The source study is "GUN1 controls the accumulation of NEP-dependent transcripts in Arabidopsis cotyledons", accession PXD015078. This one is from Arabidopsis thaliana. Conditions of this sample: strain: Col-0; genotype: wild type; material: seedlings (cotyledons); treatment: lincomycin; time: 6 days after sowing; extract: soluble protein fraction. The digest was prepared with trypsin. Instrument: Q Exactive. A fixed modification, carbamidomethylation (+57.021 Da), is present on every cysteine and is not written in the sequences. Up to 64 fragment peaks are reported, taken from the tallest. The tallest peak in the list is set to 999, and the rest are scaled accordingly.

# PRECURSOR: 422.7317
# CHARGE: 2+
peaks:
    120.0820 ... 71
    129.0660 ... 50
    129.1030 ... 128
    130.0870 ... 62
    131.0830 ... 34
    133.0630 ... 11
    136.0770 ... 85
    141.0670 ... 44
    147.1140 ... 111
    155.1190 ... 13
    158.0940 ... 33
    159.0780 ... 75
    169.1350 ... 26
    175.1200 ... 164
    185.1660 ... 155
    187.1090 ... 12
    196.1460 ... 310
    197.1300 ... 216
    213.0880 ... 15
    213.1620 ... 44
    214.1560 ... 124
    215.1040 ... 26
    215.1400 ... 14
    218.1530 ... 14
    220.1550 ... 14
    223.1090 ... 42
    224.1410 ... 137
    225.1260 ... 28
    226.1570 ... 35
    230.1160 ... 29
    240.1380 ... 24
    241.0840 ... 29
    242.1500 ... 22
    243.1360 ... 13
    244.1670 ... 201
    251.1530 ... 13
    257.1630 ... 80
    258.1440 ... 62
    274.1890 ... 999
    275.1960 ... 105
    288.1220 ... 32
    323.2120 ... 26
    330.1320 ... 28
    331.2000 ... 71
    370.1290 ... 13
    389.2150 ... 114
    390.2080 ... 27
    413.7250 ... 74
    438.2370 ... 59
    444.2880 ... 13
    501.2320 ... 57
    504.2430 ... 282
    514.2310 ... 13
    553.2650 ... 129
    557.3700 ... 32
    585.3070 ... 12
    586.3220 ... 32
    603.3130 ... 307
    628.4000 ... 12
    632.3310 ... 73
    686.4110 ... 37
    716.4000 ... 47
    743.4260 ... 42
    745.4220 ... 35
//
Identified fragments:
175.1200  y1 +R
274.1890  y2 +V
389.2150  y3 +D
504.2430  y4 +D
603.3130  y5 +V
716.4000  y6 +L
242.1500  b2 +QL
158.0940  y1-NH3
257.1630  y2-NH3
585.3070  y5-H2O
224.1410  b2-H2O
225.1260  b2-NH3
323.2120  b3-H2O
438.2370  b4-H2O
553.2650  b5-H2O
214.1560  a2
413.7250  prec-H2O²⁺
185.1660  internal LV-CO
187.1090  internal VD-CO
213.1620  internal LV
215.1040  internal VD
330.1320  internal VDD
Peptide candidates:
#1 QLVDDVR - 0.99
PTMs: none
Elemental formula: C35H61N11O13
Monoisotopic mass: 843.4450 Da
Precursor error: +4.5 ppm
Share of listed intensity explained: 55%
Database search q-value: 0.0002
Source protein: 6-phosphogluconate dehydrogenase, decarboxylating 2 (PGD2, Q9FWA3)
Position in protein: 327-333
Species: Arabidopsis thaliana
Observed mass: 843.449 Da
Residues whose order the peaks leave open: none